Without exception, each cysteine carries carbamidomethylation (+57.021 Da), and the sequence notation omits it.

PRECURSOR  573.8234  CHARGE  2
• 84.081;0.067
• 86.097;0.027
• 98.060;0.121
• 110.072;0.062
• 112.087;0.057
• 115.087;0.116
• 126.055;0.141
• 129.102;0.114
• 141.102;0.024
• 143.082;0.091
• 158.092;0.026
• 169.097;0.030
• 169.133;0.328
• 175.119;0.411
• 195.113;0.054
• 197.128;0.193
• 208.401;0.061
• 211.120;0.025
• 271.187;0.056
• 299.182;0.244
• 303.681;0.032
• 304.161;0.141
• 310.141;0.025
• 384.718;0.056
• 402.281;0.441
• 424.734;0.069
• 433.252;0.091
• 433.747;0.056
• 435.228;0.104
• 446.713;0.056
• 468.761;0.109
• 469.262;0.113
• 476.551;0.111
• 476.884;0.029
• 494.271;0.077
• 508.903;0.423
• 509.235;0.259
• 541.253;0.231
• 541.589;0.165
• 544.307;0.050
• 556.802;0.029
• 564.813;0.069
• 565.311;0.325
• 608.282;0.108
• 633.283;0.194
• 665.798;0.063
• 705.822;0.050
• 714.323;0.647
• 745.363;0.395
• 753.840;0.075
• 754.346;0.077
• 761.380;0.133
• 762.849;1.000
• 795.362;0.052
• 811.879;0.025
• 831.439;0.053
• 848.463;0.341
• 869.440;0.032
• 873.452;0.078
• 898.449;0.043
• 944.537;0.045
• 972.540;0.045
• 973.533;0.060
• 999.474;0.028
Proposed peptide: AARPYADKVR
Conf.: very high, 99%
PTMs: none; Molecular formula: C50H83N17O14; Monoisotopic mass: 1145.6305 Da; Explained intensity: 33%; Cleavages seen: 5 of 9
Ions assigned:
• 84.081;0.067 K-17 immonium
• 86.097;0.027 none
• 98.060;0.121 none
• 110.072;0.062 none
• 112.087;0.057 R-17 immonium
• 115.087;0.116 a(2)
• 126.055;0.141 none
• 129.102;0.114 none
• 141.102;0.024 none
• 143.082;0.091 b(2)
• 158.092;0.026 y(1)-17
• 169.097;0.030 none
• 169.133;0.328 none
• 175.119;0.411 y(1)
• 195.113;0.054 none
• 197.128;0.193 none
• 208.401;0.061 none
• 211.120;0.025 none
• 271.187;0.056 a(3)
• 299.182;0.244 b(3)
• 303.681;0.032 none
• 304.161;0.141 none
• 310.141;0.025 none
• 384.718;0.056 none
• 402.281;0.441 y(3)
• 424.734;0.069 y(7)^2
• 433.252;0.091 none
• 433.747;0.056 none
• 435.228;0.104 none
• 446.713;0.056 none
• 468.761;0.109 none
• 469.262;0.113 none
• 476.551;0.111 none
• 476.884;0.029 none
• 494.271;0.077 y(8)-17^2
• 508.903;0.423 none
• 509.235;0.259 none
• 541.253;0.231 none
• 541.589;0.165 none
• 544.307;0.050 none
• 556.802;0.029 none
• 564.813;0.069 parent-18^2
• 565.311;0.325 parent-17^2
• 608.282;0.108 none
• 633.283;0.194 none
• 665.798;0.063 none
• 705.822;0.050 none
• 714.323;0.647 none
• 745.363;0.395 b(7)
• 753.840;0.075 none
• 754.346;0.077 none
• 761.380;0.133 none
• 762.849;1.000 none
• 795.362;0.052 none
• 811.879;0.025 none
• 831.439;0.053 y(7)-17
• 848.463;0.341 y(7)
• 869.440;0.032 none
• 873.452;0.078 b(8)
• 898.449;0.043 none
• 944.537;0.045 none
• 972.540;0.045 none
• 973.533;0.060 none
• 999.474;0.028 none

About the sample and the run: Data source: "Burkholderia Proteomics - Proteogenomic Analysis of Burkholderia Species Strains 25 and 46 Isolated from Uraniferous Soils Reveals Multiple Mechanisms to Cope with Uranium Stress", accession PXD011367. The origin of the sample is Burkholderia sp. H5.7(2011). Conditions of this sample: strain: SRS-46; genome: SAMN08567954; material: cells; treatment: uranyl nitrate; dose: 1000 µM uranium; time: 1 day; medium: 4 M medium with 0.04% yeast extract. Digestion of the proteins employed trypsin. Instrument = Q Exactive.